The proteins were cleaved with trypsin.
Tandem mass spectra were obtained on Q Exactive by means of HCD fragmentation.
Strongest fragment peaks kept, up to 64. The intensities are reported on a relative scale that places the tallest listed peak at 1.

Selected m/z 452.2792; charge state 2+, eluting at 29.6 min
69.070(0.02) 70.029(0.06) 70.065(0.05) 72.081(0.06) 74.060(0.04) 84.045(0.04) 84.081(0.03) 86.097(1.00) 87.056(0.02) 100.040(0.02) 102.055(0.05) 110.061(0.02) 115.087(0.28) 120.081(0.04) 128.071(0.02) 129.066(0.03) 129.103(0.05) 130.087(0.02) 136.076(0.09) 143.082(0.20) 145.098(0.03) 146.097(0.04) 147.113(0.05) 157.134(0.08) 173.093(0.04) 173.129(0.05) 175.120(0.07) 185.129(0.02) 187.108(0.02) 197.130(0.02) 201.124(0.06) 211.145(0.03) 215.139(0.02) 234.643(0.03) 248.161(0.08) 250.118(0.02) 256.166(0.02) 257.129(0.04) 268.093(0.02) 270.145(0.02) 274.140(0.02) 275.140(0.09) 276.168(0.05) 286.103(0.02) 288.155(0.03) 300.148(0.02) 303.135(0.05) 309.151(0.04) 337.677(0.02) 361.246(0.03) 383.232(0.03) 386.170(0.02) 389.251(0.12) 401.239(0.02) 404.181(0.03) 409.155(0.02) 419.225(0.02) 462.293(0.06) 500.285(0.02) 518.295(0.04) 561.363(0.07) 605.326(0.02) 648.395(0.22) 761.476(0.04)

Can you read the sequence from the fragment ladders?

The precursor appears at m/z 452.2792 with charge 2+; its neutral mass is 902.544 Da.

Beginning at water plus a proton (19.018), read the y ions from the C-terminus:
y1 147.113: +128.095 = K
y2 248.161: +101.048 = T
y3 361.246: +113.085 = L/I
y4 462.293: +101.047 = T
y5 561.363: +99.070 = V
y6 648.395: +87.032 = S
y7 761.476: +113.081 = L/I
From the last y ion to the whole peptide (MH+): 142.08 = a mass that would fit A + A

With a proton (1.007) as the starting point, the b ladder from the N-terminus reads:
b2 143.082: +142.075 = a mass that would fit A + A
b3 256.166: +113.084 = L/I

From these steps alone: {142.075}LSVTLTK. Leu and Ile weigh the same, so both are written L.

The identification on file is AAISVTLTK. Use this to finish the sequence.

142.075: AA, 142.074 by calculation
Peptide mass: 902.544 Da (calculated).

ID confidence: very high, 99%
Annotation: imm. V at 72.081; imm. T at 74.060; imm. K-NH3 at 84.081; imm. L/I at 86.097; a2 at 115.087; y1-H2O at 129.103; y1-NH3 at 130.087; b2 at 143.082; y1 at 147.113; internal AI-CO at 157.134; internal IS-CO at 173.129; internal AI at 185.129; internal SV at 187.108; internal TL-H2O at 197.130; internal IS at 201.124; internal TL at 215.139; y2 at 248.161; b3 at 256.166; internal SVT-H2O at 270.145; internal SVT at 288.155; y3 at 361.246; internal ISVT at 401.239; y4 at 462.293; y5 at 561.363; y6 at 648.395; y7 at 761.476